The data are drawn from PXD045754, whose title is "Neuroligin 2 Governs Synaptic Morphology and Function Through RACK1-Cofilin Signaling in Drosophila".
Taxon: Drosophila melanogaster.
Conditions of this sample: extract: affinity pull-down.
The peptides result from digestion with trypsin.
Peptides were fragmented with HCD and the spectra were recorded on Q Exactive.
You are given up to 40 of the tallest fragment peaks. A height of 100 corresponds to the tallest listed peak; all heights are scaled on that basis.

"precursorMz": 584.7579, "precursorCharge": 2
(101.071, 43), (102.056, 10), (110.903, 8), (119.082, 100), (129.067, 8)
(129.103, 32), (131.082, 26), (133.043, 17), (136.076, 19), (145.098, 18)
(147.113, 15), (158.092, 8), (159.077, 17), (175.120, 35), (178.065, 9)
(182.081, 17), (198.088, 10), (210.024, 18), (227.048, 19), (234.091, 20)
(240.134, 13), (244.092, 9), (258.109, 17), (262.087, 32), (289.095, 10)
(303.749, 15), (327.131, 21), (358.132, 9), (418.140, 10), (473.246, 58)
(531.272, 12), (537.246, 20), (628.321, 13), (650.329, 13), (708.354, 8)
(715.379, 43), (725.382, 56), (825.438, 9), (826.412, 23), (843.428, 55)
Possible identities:
* TC[Carbamidomethyl]QEISQM[Oxidation]R 90%
Modifications: carbamidomethylation on C2 and oxidation on M8 | Elemental formula: C44H77N15O18S2 | Calculated mass: 1167.5012 Da | Bond coverage: 4 of 8 | Source protein: Protein purity of essence (poe, Q9VLT5) | Protein positions: 3428-3436 | Species: Drosophila melanogaster | Order not shown by the fragments: T1-C2, Q3-E4, S6-M8
Matched peaks:
m/z 473.246: y4-CH4SO
m/z 843.428: y7-CH4SO
m/z 101.071: imm. Q
m/z 175.120: y1
m/z 262.087: b2
m/z 234.091: a2
m/z 537.246: y4
m/z 133.043: imm. C(cam)
m/z 650.329: y5
m/z 102.056: imm. E
m/z 158.092: y1-NH3